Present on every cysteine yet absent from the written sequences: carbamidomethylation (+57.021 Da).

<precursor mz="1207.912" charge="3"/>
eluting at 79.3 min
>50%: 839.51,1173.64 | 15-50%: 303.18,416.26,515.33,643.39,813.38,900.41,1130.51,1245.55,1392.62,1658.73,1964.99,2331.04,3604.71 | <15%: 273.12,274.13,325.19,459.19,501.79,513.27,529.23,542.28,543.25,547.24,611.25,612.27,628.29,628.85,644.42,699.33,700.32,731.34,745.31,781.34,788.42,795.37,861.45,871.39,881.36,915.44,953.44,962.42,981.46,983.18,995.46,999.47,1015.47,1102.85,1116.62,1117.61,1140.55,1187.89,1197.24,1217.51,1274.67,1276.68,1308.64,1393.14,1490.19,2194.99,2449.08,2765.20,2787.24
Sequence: AEVNDVANSVMDGADAVMLSGETATGNYPVQVIQR
Estimated probability: 0.99
Modifications: none; Formula: C151H245N43O56S2; Intensity explained: 64%; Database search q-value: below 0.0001; Precursor neutral mass: 3620.714 Da; Order not fixed by the main ion series: A1-D5, G13-V17, M18-G21, E22-A24, P29-V30, Q34-R35
Interpreted peaks: 839.51 y_7, 1173.64 y_10, 515.33 y_4, 813.38 b_8, 2331.04 b_24-NH3, 643.39 y_5, 416.26 y_3, 900.41 b_9, 1658.73 b_17, 303.18 y_2, 1245.55 b_12, 1130.51 b_11, 795.37 b_8-H2O, 628.29 b_6, 2765.20 b_28-H2O, 2449.08 b_25, 529.23 b_5, 999.47 b_10, 273.12 int(ANS), 501.79 y_8++, 981.46 b_10-H2O, 1116.62 y_9, 1274.67 y_11, 325.19 int(PVQ), 628.85 y_11-H2O++, 699.33 b_7, 788.42 y_14++

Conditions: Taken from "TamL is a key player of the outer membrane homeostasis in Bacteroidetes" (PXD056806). The analysed material came from Flavobacterium johnsoniae. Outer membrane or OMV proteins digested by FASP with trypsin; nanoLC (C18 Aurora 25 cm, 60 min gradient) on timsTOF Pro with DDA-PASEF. The sample: medium: CYE medium. The digestion used trypsin. Spectra were acquired on timsTOF Pro.